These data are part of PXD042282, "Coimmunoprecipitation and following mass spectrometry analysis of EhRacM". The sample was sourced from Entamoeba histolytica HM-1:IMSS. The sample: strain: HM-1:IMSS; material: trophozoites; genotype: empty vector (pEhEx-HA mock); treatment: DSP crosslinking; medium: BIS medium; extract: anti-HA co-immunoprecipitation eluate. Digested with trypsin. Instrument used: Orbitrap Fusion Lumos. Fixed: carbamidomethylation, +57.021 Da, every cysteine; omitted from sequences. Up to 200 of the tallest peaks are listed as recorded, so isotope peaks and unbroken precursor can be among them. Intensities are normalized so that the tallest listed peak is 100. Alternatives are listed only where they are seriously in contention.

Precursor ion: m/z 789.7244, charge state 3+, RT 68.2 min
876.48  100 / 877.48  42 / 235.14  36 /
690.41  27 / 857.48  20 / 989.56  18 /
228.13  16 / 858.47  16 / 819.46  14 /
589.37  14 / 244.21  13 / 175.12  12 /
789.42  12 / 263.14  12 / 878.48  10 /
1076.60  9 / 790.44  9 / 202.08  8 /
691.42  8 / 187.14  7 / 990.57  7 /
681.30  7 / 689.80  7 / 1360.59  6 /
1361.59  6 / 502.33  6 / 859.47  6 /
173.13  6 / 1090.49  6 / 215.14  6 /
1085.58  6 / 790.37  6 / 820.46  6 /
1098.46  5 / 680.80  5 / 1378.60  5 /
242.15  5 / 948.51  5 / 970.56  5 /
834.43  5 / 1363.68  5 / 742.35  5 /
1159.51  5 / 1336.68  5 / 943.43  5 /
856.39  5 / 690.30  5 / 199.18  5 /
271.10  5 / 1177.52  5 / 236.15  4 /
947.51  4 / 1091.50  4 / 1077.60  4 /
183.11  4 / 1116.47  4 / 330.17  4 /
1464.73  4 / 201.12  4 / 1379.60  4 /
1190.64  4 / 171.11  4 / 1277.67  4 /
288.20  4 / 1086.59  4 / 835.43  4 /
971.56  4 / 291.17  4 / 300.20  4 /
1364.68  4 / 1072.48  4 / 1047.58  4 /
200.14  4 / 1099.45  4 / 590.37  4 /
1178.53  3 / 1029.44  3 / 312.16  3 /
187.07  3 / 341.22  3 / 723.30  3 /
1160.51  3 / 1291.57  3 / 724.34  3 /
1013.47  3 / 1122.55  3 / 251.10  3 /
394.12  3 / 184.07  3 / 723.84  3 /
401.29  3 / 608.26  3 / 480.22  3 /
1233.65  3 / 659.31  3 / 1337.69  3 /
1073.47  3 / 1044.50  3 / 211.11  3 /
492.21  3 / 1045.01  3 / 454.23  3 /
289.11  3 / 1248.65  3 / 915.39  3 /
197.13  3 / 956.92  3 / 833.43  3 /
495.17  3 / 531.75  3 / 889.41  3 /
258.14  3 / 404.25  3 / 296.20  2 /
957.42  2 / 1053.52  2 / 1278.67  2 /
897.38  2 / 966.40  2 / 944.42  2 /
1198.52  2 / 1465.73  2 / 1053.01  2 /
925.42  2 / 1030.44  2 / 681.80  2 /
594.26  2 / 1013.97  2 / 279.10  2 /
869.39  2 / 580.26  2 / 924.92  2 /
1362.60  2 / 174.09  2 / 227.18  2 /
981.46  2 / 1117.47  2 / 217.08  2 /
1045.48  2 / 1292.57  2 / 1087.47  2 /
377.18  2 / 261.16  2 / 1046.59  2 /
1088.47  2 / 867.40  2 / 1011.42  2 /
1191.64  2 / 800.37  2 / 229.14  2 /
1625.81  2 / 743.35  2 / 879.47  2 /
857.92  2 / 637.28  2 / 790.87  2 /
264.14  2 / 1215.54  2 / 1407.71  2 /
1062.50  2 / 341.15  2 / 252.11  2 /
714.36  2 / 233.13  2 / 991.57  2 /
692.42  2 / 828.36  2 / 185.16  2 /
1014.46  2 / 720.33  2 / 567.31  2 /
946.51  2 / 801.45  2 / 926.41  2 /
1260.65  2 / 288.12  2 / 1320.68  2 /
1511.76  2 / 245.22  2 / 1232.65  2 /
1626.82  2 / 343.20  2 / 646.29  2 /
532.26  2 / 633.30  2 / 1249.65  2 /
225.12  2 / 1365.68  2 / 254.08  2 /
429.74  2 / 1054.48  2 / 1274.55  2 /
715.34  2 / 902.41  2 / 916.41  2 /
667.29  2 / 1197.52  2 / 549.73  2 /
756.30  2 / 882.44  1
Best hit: YVNDLHNSFSNSLGETSTLLR
Certainty: 0.99
Runners-up: n/a
Elemental formula: C102H159N29O36
Monoisotopic mass: 2366.1503 Da
Error: +0.5 ppm
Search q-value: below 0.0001
Taxon: Entamoeba histolytica
Ion assignments: 171.11 (LG internal); 173.13 (SL-CO internal); 174.09 (NS-CO internal); 175.12 (y1); 183.11 (SL-H2O internal); 184.07 (NS-H2O internal); 187.07 (GE internal); 199.18 (LL-CO internal); 201.12 (SL internal); 202.08 (NS internal); 227.18 (LL internal); 235.14 (a2); 236.15 (a2 iso1); 252.11 (HN internal); 258.14 (SLG internal); 263.14 (b2); 264.14 (b2 iso1); 271.10 (SNS-H2O internal); 288.12 (GET internal); 288.20 (y2); 289.11 (SNS internal); 377.18 (b3); 401.29 (y3); 429.74 (y8-H2O^2+); 480.22 (NDLH internal); 492.21 (b4); 502.33 (y4); 580.26 (b10-H2O^2+); 589.37 (y5); 590.37 (y5 iso1); 637.28 (b11-H2O^2+); 646.29 (b11^2+); 680.80 (b12-H2O^2+); 681.30 (b12-NH3^2+); 681.80 (b12-NH3^2+ iso1); 689.80 (b12^2+); 690.30 (b12^2+ iso1); 690.41 (y6); 691.42 (y6 iso1); 692.42 (y6 iso2); 714.36 (a6); 724.34 (b6-H2O); 742.35 (b6); 743.35 (b6 iso1); 801.45 (y7-H2O); 819.46 (y7); 820.46 (y7 iso1); 856.39 (b7); 876.48 (y8); 877.48 (y8 iso1); 878.48 (y8 iso2); 926.41 (b8-NH3); 943.43 (b8); 944.42 (b8 iso1); 989.56 (y9); 990.57 (y9 iso1); 991.57 (y9 iso2); 1044.50 (y19-NH3^2+); 1045.01 (y19-NH3^2+ iso1); 1053.01 (y19^2+); 1053.52 (y19^2+ iso1); 1062.50 (a9); 1072.48 (b9-H2O); 1076.60 (y10); 1077.60 (y10 iso1); 1090.49 (b9); 1091.50 (b9 iso1); 1159.51 (b10-H2O); 1160.51 (b10-H2O iso1); 1177.52 (b10); 1178.53 (b10 iso1); 1190.64 (y11); 1191.64 (y11 iso1); 1260.65 (y12-NH3); 1274.55 (b11-NH3); 1277.67 (y12); 1278.67 (y12 iso1); 1291.57 (b11); 1292.57 (b11 iso1); 1360.59 (b12-H2O); 1361.59 (b12-H2O iso1); 1362.60 (b12-H2O iso2); 1378.60 (b12); 1379.60 (b12 iso1); 1407.71 (y13-NH3); 1511.76 (y14); 1625.81 (y15); 1626.82 (y15 iso1)
Looks chimeric with: LTDYDLPNELIGSK [z=2] - 215.14 (b2); 291.17 (y3); 330.17 (b3); 404.25 (y4); 608.26 (b5); 857.48 (y8); 970.56 (y9); 1085.58 (y10); 1248.65 (y11); 1363.68 (y12); 1464.73 (y13)